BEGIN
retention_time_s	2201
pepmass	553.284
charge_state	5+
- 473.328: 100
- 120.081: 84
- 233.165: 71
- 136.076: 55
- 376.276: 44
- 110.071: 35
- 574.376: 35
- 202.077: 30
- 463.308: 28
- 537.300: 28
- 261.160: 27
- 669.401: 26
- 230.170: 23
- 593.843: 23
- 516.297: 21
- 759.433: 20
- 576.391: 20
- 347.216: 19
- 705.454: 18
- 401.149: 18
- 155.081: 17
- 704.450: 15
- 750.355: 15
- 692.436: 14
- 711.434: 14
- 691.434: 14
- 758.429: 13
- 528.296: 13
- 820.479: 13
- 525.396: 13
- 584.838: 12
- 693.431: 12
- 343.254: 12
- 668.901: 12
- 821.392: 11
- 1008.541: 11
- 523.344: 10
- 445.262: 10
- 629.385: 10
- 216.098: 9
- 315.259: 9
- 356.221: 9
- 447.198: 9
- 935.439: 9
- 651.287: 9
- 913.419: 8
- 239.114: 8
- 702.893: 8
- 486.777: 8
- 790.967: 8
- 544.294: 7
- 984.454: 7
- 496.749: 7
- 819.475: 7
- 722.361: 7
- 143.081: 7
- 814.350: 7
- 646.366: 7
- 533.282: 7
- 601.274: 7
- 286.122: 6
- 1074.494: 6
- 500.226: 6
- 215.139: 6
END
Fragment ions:
y2: 473.328
immonium F: 120.081
a2: 233.165
immonium Y: 136.076
y1: 376.276
immonium H: 110.071
y3: 574.376
y7^2+: 537.300
b2: 261.160
cleaved tag: 230.170
y8^2+: 593.843
y4-H2O^2+: 347.216
y4: 711.434
y7-H2O^2+: 528.296
y8-H2O^2+: 584.838
y4-H2O: 693.431
int(TN): 216.098
y4^2+: 356.221
int(PPHD): 447.198
int(PPHDFG): 651.287
int(HT): 239.114
y6^2+: 486.777
b9: 1074.494
int(TNFH): 500.226
int(IT): 215.139
Interpretation: FIYPPHDFGVANSMITNFHTPK[TMT6plex] [90%]
Chemical formula: C127[13C]4H189N30[15N]O33S; Theoretical neutral mass: 2761.3889 Da; Share of listed intensity explained: 58%; Cleavages seen: 9 of 21; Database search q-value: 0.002; Protein match: S-adenosylmethionine:tRNA ribosyltransferase-isomerase (queA, A0A1Z3W2J3)

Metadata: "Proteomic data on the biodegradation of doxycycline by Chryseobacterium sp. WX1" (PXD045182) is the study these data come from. The sample originates from Chryseobacterium sp. P567. The sample: strain: WX1; material: cells; time: 24 h; medium: doxycycline degradation medium. Digestion of the proteins employed trypsin. MS instrument: Orbitrap Exploris 480 | fragmentation: HCD.